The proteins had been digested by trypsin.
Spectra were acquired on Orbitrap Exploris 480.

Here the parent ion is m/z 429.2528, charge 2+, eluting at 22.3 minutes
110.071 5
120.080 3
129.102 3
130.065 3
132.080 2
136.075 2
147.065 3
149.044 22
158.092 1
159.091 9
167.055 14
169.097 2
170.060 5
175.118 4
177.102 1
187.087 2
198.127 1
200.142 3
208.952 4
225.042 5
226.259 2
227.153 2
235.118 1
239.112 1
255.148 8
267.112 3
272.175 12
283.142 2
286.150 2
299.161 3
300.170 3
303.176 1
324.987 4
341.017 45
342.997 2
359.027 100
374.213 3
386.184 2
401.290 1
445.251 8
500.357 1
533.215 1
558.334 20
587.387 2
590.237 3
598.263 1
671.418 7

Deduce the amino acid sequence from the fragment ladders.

The precursor at m/z 429.2528 with charge 2+ has a neutral mass of 856.491 Da.

y series, C-terminal residue first, counted from water plus a proton (19.018):
y1 175.118: +156.100 = R
y 303.176: +128.058 = a gap, perhaps Q, or A + G
y 374.213: +71.037 = A
y 445.251: +71.038 = A
y 558.334: +113.083 = L/I
y 671.418: +113.084 = L/I
Delta (MH+ - last y): 186.08 = W

Sequence with mass gaps: WLLAA{128.058}R. Read L as L or I.

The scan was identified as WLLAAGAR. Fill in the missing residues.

The gap of 128.058 is GA, calculated 128.059.
The peptide's calculated mass is 856.492 Da.

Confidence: high
Matched peaks: 158.092 = y1-NH3 | 159.091 = imm W | 175.118 = y1 | 272.175 = a2 | 286.150 = y3-NH3 | 300.170 = b2 | 303.176 = y3 | 374.213 = y4 | 445.251 = y5 | 558.334 = y6 | 671.418 = y7